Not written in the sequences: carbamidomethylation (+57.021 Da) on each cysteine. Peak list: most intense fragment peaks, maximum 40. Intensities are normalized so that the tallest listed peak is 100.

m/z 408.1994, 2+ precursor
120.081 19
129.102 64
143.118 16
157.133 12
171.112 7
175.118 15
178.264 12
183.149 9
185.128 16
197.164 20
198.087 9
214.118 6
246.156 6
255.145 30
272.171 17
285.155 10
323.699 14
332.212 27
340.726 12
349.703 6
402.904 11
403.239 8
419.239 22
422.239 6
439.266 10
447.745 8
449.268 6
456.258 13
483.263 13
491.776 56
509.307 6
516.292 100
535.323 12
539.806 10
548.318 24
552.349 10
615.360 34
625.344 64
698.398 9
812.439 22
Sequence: FSFEGTK (about even)
Neutral mass: 814.384 Da
Peak identities:
* 120.081 = F immonium
* 129.102 = y1-H2O

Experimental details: Conditions of this sample: organism: Papio (baboon). Digestion was done with trypsin. Tandem mass spectra were obtained on Orbitrap Fusion Lumos by means of HCD fragmentation.